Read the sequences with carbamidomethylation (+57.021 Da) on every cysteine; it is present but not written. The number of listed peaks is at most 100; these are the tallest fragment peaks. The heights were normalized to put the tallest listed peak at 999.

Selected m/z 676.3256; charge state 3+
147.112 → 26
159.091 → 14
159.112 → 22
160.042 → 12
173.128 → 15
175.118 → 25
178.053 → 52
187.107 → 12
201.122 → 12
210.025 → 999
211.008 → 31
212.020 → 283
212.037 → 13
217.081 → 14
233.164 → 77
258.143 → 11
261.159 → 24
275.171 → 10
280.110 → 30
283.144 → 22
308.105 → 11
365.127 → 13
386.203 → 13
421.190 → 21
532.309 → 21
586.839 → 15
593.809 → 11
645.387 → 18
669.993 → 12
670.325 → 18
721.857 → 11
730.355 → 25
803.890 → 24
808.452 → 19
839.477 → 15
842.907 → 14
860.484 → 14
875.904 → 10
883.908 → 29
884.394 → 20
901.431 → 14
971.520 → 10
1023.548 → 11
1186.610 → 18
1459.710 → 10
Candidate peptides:
1. FLCFGSEGGTYYIKEQK (confidence 0.99)
Modifications: only the fixed ones; Theoretical neutral mass: 2025.9506 Da; Mass error: +2.1 ppm; Bond coverage: 10 of 16; Order not fixed by the main ion series: F1-L2, G5-E7, G8-T10, K14-E15
Ion assignments: 147.11 y1, 275.17 y2, 532.31 y4, 645.39 y5, 808.45 y6, 971.52 y7, 1186.61 y10, 593.81 y10^2, 1459.71 y13, 730.36 y13^2, 803.89 y14^2, 883.91 y15^2, 261.16 b2, 421.19 b3, 258.14 y2-NH3, 386.20 y3-H2O, 233.16 a2, 670.33 parent-H2O^3

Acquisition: Organisms in this study: Homo sapiens and Mus musculus. Enzyme used for proteolysis: trypsin. What were the spectra measured on? Q Exactive.